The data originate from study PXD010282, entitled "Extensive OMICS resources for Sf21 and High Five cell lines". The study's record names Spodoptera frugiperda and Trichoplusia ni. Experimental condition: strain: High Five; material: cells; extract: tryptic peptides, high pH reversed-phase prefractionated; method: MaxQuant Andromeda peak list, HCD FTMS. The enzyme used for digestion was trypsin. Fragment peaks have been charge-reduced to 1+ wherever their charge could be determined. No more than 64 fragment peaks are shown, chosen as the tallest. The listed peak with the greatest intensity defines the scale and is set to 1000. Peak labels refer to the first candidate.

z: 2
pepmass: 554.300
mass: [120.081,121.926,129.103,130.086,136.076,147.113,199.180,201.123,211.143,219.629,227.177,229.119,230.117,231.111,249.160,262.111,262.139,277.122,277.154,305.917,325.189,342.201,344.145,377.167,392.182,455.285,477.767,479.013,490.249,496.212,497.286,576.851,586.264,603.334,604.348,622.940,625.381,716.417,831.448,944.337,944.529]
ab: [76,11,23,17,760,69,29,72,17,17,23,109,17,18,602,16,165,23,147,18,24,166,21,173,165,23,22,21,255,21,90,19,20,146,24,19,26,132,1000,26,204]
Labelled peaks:
y1 147.113
y2 262.139
y3 377.167
y4 490.249
y5 603.334
y6 716.417
y7 831.448
y8 944.529
b2 277.154
b3 392.182
y1-18 129.103
y1-17 130.086
a2 249.160
LI-28 internal 199.180
LD-28 internal 201.123
LI internal 227.177
LD internal 229.119
LDL internal 342.201
LN[Deamidated]D internal 344.145
LDLI internal 455.285
imm. Y 136.076
Assignment: YLDLILN[Deamidated]DK - near certain, 99%
Chemical formula: C51H82N10O17 | Calculated monoisotopic mass: 1106.5859 Da | Intensity explained: 89% | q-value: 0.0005 | Species: Trichoplusia ni | Measured neutral mass: 1106.585 Da